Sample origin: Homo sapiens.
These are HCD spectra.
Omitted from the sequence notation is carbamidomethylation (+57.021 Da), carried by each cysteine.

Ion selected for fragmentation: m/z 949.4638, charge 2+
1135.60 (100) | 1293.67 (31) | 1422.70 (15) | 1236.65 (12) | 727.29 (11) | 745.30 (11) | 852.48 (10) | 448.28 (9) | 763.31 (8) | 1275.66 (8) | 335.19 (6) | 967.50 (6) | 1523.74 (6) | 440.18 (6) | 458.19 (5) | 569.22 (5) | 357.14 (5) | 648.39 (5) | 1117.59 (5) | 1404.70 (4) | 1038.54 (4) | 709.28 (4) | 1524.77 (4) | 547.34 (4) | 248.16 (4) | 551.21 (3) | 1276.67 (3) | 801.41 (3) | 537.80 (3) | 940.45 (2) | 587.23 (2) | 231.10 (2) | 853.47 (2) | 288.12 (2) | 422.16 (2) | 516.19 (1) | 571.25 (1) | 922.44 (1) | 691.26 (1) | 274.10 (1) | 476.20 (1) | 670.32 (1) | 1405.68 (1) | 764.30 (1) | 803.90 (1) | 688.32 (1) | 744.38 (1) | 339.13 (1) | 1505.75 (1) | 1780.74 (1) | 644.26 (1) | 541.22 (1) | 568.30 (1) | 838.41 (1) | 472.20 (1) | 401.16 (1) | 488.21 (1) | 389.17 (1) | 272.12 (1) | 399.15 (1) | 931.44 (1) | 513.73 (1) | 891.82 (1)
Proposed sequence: ADSTTEGTPADGFTVLSTK
Conf.: almost certain
Modifications: none; Chemical formula: C80H128N20O33; Intensity explained: 80%; Taxon: Homo sapiens; Precursor neutral mass: 1896.913 Da; Order not shown by the fragments: A1-S3, G12-F13, T18-K19
Peaks accounted for: int TE (231.10), y2+ (248.16), b3+ (274.10), int TEG (288.12), y3+ (335.19), b4-H2O+ (357.14), int TTEG (389.17), y4+ (448.28), b5-H2O+ (458.19), b5+ (476.20), int PADGF (488.21), y5+ (547.34), y11++ (568.30), b6-H2O+ (587.23), b7-H2O+ (644.26), y6+ (648.39), b8-H2O+ (745.30), b8+ (763.31), y16-H2O++ (803.90), y8+ (852.48), p-H2O++ (940.45), y9+ (967.50), y10+ (1038.54), y11-H2O+ (1117.59), y11+ (1135.60), y12+ (1236.65), y13-H2O+ (1275.66), y13+ (1293.67), y14-H2O+ (1404.70), y14-NH3+ (1405.68), y14+ (1422.70), y15-H2O+ (1505.75), y15+ (1523.74)